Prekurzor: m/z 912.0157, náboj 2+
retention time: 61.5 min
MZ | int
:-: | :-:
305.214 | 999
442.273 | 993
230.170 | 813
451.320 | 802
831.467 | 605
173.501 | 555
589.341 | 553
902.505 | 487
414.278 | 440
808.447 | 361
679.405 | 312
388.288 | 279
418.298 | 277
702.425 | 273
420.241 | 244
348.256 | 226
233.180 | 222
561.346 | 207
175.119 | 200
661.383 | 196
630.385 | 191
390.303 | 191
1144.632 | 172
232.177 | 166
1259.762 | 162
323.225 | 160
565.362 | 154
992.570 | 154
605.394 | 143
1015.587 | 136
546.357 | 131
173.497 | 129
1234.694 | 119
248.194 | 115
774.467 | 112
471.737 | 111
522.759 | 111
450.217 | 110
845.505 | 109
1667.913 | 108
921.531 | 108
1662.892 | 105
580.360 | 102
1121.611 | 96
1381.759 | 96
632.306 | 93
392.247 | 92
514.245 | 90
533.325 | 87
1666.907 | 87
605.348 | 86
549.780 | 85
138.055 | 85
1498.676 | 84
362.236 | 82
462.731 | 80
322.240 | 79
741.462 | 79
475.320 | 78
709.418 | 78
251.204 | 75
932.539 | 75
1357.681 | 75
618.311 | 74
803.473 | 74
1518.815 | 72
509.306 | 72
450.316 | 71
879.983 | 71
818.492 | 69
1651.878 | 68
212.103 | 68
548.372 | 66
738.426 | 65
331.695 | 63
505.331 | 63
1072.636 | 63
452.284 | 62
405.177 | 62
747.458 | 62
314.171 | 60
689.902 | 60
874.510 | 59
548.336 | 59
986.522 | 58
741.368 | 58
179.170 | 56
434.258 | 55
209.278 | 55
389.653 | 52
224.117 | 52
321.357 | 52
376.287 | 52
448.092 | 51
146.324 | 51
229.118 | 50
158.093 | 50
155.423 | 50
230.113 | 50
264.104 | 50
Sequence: [TMTpro]-HFLEAIENNK[TMTpro]
Est. probability: 0.99
Formula: C70[13C]14H133N17[15N]4O23 | Calculated monoisotopic mass: 1822.0234 Da | Intensity explained: 46% | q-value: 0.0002 | Residues the ladder does not order: none
Assigned peaks: 305.214: tag ion, 314.171: int. LEA, 414.278: a1, 442.273: b1, 451.320: y1, 548.336: y2-NH3, 561.346: a2, 565.362: y2, 589.341: b2, 679.405: y3, 702.425: b3, 803.473: a4, 808.447: y4, 831.467: b4, 874.510: a5, 902.505: b5, 921.531: y5, 992.570: y6, 1015.587: b6, 1121.611: y7, 1144.632: b7, 1234.694: y8, 1381.759: y9

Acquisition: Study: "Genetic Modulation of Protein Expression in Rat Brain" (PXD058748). The biological source of the sample is Rattus norvegicus. Experimental condition: material: whole brain. The protein sample was treated with trypsin for digestion. The fragmentation method was HCD, and the measurements were made on Orbitrap Fusion.